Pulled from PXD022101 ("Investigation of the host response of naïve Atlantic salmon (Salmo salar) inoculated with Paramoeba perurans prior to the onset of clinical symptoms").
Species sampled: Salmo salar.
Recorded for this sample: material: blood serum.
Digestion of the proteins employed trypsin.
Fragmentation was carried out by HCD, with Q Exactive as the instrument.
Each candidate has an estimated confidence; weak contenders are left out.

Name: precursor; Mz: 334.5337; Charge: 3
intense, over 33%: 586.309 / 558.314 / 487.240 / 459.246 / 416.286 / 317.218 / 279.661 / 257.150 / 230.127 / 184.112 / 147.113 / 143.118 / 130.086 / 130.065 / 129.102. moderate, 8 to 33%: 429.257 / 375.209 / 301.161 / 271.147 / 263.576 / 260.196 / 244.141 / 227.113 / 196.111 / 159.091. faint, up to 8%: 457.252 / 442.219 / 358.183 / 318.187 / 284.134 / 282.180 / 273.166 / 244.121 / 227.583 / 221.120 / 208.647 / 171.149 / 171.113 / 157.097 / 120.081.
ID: SRGWVVGIK (99%)
Elemental formula: C46H76N14O11
Observed mass: 1000.579 Da
Residues the ladder does not order: S1-R2
Assignments: {"147.11": "y1", "317.22": "y3", "487.24": "b4", "130.09": "y1-17", "416.29": "y4", "459.25": "a4", "586.31": "b5", "558.31": "a5", "129.10": "y1-18", "143.12": "internal GI-28", "227.11": "b2-17", "260.20": "y2", "301.16": "b3", "159.09": "imm W", "244.14": "b2", "208.65": "y4^2", "171.11": "internal GI", "273.17": "a3", "244.12": "b4^2", "284.13": "b3-17", "157.10": "internal VG"}